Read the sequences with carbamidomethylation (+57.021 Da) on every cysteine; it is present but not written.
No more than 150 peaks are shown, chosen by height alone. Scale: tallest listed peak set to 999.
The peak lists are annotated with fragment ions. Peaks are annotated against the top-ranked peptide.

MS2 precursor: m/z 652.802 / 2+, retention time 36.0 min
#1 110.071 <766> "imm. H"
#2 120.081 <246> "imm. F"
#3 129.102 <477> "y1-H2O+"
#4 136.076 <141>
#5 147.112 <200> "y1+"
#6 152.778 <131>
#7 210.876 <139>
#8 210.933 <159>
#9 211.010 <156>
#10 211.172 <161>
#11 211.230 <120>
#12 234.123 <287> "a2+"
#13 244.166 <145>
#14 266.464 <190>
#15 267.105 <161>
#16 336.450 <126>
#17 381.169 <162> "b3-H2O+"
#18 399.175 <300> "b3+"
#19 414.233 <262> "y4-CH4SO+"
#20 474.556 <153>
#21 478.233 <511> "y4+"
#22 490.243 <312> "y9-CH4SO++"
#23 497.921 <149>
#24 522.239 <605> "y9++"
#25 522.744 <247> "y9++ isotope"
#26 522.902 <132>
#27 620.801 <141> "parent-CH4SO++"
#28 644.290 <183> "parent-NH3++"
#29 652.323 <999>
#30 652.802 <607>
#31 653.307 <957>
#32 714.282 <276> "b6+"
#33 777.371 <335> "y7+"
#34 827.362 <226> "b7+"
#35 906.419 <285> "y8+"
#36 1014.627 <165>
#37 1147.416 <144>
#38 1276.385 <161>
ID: NFHEADIPM[+15.9949]SK
Assignment confidence: very strong, 99%
Modifications: oxidation on M9
Chemical formula: C56H85N15O19S
Explained intensity: 53%
Backbone bonds with an ion: 6 of 10
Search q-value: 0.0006
Order not fixed by the main ion series: N1-F2, A5-D6, P8-S10

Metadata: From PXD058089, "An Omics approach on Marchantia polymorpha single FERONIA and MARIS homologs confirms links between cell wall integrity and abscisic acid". Derived from Marchantia polymorpha. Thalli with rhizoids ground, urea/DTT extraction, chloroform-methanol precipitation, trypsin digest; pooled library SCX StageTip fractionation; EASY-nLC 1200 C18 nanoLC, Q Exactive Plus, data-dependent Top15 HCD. The protease used was trypsin. Setup: Q Exactive Plus, HCD.